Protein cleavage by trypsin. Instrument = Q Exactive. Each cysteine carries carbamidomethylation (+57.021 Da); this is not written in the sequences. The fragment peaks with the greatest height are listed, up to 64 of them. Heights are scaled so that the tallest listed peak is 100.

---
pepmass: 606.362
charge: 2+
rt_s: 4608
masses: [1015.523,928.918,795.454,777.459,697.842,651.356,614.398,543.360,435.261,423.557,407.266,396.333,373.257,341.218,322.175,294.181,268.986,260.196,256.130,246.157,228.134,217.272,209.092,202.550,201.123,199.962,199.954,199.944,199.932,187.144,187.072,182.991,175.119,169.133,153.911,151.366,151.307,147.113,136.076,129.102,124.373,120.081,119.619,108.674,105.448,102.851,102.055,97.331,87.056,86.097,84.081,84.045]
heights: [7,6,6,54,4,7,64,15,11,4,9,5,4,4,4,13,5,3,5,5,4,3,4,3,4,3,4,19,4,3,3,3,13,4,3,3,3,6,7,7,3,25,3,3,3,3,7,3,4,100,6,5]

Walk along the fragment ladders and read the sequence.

For the precursor at m/z 606.362 in charge state 2+, the neutral mass is 1210.709 Da.

From the C-terminus, the y series, with water plus one proton (19.018) as its origin:
y1 175.119: +156.101 = R
y3 373.257: +198.138 = possibly V + V
y5 543.360: +170.103 = a gap that may be A + V, or G + L/I (this step gives no order)
y6 614.398: +71.038 = A
y7 777.459: +163.061 = Y
Subtracting the last y ion from MH+: 434.26 = residues not identified by this step

Take a proton (1.007) as the start and read the b series from the N-terminus:
b2 209.092: +208.085 = a gap that may be A + H (this step gives no order)
b3 322.175: +113.083 = L/I
b4 435.261: +113.086 = L/I

Combined: [208.085 Da]LLYA[170.103 Da][198.138 Da]R. These steps give only the mass of each gap. Mass does not tell L from I, so L stands for either.

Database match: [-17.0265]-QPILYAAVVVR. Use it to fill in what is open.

The gap of 208.085 is [-17.0265]-QP, calculated 208.085.
The gap of 170.103 is AV, calculated 170.106.
The gap of 198.138 is VV, calculated 198.137.
Calculated mass 1210.707 Da; observed 1210.709 Da.

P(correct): 0.99
Ion assignments:
175.119  y1
373.257  y3
543.360  y5
614.398  y6
777.459  y7
209.092  b2
322.175  b3
435.261  b4
651.356  b6-H2O
84.045  a1
294.181  a3
407.266  a4
341.218  int AAVV
86.097  imm L/I
136.076  imm Y